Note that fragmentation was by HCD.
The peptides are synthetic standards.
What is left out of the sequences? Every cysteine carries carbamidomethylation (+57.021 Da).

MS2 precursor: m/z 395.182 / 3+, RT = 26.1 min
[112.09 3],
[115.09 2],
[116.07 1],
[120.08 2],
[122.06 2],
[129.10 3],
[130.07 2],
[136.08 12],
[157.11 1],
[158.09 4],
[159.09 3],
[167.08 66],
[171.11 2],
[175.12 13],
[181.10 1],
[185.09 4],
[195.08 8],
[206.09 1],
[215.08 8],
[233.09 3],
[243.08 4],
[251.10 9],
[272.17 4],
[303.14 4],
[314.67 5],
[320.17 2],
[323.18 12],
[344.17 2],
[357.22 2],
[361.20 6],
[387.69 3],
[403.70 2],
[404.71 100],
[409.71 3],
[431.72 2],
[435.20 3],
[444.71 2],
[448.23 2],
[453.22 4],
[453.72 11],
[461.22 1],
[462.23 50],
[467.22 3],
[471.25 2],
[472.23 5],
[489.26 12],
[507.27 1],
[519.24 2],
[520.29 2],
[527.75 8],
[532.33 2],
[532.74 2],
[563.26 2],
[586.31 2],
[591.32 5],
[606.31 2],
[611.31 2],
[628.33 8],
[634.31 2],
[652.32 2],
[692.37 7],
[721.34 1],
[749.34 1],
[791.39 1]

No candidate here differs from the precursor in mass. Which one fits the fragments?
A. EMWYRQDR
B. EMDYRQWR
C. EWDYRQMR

B

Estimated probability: 0.99
Fragment matches: imm. R-NH3 at 112.09, imm. Y at 136.08, y1-H2O at 157.11, y1-NH3 at 158.09, imm. W at 159.09, y1 at 175.12, a2 at 233.09, b2-H2O at 243.08, y4-NH3++ at 314.67, internal YR at 320.17, y4++ at 323.18, y2-NH3 at 344.17, y2 at 361.20, y5++ at 404.71, internal DYR at 435.20, internal YRQ at 448.23, y6-H2O++ at 453.22, y6-NH3++ at 453.72, y6++ at 462.23, y3-H2O at 471.25, y3-NH3 at 472.23, y3 at 489.26, y7-NH3++ at 519.24, y7++ at 527.75, internal DYRQ at 563.26, y4-NH3 at 628.33, internal YRQW at 634.31, y5-NH3 at 791.39